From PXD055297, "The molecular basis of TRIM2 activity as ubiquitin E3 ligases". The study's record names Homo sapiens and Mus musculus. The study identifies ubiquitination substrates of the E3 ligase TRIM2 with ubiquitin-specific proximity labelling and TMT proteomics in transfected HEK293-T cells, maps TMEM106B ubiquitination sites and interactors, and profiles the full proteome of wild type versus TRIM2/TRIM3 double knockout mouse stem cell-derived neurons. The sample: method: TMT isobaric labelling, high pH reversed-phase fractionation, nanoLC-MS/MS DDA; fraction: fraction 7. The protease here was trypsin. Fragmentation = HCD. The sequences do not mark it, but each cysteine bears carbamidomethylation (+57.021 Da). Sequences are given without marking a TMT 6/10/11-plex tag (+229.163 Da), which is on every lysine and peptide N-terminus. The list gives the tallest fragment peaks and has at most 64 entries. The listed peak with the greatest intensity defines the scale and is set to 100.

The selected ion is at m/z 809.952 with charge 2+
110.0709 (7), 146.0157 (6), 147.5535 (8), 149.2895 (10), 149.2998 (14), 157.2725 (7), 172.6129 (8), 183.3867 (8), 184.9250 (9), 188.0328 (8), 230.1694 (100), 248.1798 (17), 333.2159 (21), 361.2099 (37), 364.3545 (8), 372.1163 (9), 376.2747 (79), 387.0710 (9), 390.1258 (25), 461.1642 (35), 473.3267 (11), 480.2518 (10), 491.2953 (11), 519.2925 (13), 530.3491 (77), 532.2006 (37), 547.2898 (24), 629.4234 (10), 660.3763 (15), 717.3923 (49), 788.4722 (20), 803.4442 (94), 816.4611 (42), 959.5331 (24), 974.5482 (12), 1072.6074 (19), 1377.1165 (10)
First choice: MWLGVPSQDK
Confidence in the match: confident, 99%
Backbone bonds with an ion: 6 of 9 | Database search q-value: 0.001 | Residues the ladder does not order: P6-D9
Labelled peaks:
110.0709 7 ?
146.0157 6 ?
147.5535 8 ?
149.2895 10 ?
149.2998 14 ?
157.2725 7 ?
172.6129 8 ?
183.3867 8 ?
184.9250 9 ?
188.0328 8 ?
230.1694 100 intact tag
248.1798 17 ?
333.2159 21 a1
361.2099 37 b1
364.3545 8 ?
372.1163 9 ?
376.2747 79 y1
387.0710 9 ?
390.1258 25 ?
461.1642 35 ?
473.3267 11 ?
480.2518 10 ?
491.2953 11 ?
519.2925 13 a2
530.3491 77 ?
532.2006 37 ?
547.2898 24 b2
629.4234 10 ?
660.3763 15 b3
717.3923 49 b4
788.4722 20 a5
803.4442 94 y5
816.4611 42 b5
959.5331 24 y7
974.5482 12 ?
1072.6074 19 y8
1377.1165 10 ?